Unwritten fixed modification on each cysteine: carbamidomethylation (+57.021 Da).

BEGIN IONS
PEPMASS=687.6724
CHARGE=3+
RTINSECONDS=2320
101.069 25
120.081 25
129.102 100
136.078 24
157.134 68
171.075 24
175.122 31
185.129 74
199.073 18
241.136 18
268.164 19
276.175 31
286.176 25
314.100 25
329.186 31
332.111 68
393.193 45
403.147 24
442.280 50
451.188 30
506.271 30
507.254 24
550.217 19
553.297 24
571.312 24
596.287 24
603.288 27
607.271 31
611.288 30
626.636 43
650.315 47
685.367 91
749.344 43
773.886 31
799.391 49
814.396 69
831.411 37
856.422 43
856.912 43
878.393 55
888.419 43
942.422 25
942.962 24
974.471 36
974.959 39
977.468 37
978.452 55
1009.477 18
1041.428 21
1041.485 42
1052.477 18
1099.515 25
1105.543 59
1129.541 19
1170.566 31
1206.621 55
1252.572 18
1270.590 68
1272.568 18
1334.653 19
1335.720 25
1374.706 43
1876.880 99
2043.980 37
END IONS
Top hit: LATDDFKTKYENELAM(+15.99)R (0.99)
Mods: oxidation on M16
Formula: C89H141N23O31S
Calculated mass: 2059.9885 Da
Cleavages seen: 8 of 16
Order not fixed by the main ion series: D4-K7, T8-K9, E11-E13, A15-R17
Identified fragments: 120.081 imm(F) | 136.078 imm(Y) | 157.134 a2 | 185.129 b2 | 268.164 b3-H2O | 286.176 b3 | 314.100 internal TDD-H2O | 332.111 internal TDD | 393.193 y3 | 403.147 internal ATDD | 442.280 y4-CH4SO | 506.271 y4 | 685.367 y6-CH4SO | 856.422 y14-CH4SO²⁺ | 878.393 y7 | 888.419 y14²⁺ | 974.471 y16²⁺ | 977.468 y8-CH4SO | 1041.485 y8 | 1206.621 y10-CH4SO | 1270.590 y10 | 1876.880 y15

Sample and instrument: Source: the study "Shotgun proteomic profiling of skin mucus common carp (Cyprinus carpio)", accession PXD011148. The sample was obtained from Cyprinus carpio. Experimental condition: material: skin mucus; treatment: non-exposed control; group: non-exposed control. Protease: trypsin. Spectra were acquired on TripleTOF 5600.